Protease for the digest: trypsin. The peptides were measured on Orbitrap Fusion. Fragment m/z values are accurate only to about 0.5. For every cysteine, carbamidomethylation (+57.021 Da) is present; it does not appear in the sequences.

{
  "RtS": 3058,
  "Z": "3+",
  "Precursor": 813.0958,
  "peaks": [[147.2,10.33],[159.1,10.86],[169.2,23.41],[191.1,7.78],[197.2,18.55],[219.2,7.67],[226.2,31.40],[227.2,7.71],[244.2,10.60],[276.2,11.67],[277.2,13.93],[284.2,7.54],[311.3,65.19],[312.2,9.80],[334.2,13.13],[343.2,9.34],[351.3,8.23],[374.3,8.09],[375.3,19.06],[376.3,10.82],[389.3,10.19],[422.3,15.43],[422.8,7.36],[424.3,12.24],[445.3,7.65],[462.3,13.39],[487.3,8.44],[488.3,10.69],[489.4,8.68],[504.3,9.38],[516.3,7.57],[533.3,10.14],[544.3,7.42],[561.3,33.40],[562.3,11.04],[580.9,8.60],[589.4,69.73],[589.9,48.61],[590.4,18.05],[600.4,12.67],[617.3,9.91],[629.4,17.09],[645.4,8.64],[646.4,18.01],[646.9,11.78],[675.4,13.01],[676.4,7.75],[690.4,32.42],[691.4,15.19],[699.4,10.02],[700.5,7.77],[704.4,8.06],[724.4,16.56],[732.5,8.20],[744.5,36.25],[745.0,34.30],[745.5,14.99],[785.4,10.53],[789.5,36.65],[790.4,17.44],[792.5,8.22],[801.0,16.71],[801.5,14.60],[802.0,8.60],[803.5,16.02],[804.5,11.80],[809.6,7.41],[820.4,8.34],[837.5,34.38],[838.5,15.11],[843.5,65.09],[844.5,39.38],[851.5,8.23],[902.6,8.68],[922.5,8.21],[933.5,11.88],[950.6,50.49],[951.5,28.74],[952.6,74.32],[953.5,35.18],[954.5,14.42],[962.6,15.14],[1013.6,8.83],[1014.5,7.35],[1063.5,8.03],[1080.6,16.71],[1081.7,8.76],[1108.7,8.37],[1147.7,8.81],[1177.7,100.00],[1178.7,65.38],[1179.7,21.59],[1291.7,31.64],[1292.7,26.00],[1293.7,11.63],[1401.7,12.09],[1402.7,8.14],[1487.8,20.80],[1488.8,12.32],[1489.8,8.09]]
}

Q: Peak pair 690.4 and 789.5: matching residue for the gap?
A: That is a gap of 99.1, so it matches valine (V) (residue mass 99.1).

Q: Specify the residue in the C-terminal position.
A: Lysine, i.e. K.

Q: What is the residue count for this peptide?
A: The peptide has 21 residues.

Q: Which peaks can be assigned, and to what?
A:
| m/z | ion |
|---|---|
| 147.2 | y1 |
| 276.2 | y2 |
| 375.3 | y3 |
| 690.4 | y6 |
| 789.5 | y7 |
| 952.6 | y8 |
| 1080.6 | y9 |
| 1177.7 | y10 |
| 589.4 | y10++ |
| 1291.7 | y11 |
| 646.4 | y11++ |
| 1487.8 | y13 |
| 744.5 | y13++ |
| 801.0 | y14++ |
| 219.2 | b2 |
| 334.2 | b3 |
| 462.3 | b4 |
| 724.4 | b6 |
| 837.5 | b7 |
| 950.6 | b8 |
| 445.3 | b4-NH3 |
| 820.4 | b7-NH3 |
| 933.5 | b8-NH3 |
| 191.1 | a2 |
| 533.3 | a5 |
| 809.6 | a7 |
| 561.3 | y5 or b5 |
| 691.4 | y6 iso1 |
| 790.4 | y7 iso1 |
| 838.5 | b7 iso1 |
| 951.5 | b8 iso1 |
| 953.5 | y8 iso1 |
| 1178.7 | y10 iso1 |
| 1292.7 | y11 iso1 |
| 1488.8 | y13 iso1 |

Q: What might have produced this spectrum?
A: FADQVYLLPVNPQYVESVVEK
Reliability: very high, 99%
Lower-ranked matches: none

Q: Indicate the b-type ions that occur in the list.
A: b2, b3, b4, b6, b7 and b8.